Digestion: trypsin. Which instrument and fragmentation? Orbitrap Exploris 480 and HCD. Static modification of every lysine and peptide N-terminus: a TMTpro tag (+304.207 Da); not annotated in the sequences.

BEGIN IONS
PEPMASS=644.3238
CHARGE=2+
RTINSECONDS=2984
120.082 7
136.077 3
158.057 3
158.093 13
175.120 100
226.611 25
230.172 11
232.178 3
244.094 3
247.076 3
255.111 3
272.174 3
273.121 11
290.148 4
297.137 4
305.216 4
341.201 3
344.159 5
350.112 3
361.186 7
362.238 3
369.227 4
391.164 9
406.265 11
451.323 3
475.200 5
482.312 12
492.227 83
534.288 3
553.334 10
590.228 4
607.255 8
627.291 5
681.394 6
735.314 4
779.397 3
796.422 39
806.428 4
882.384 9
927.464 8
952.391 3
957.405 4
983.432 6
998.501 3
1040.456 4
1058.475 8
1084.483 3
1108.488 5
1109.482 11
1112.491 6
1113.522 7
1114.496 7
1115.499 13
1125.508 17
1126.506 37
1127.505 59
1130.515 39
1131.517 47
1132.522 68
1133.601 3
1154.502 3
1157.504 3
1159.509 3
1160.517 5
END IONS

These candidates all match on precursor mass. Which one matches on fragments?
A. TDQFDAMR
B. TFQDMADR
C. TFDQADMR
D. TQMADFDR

It's B: TFQDMADR.

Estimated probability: 99%
Marked peaks: 175.120: y1, 492.227: y4, 796.422: b4, 158.093: y1-17, 273.121: y2-17, 406.265: b1, 553.334: b2, 882.384: y7, 391.164: internal FQD, 927.464: b5, 607.255: y5, 361.186: y3, 1113.522: b7, 120.082: Imm-F, 681.394: b3, 344.159: y3-17, 475.200: y4-17, 305.216: intact tag, 290.148: y2, 735.314: y6, 590.228: y5-17, 244.094: internal QD, 779.397: b4-17, 247.076: internal DM, 998.501: b6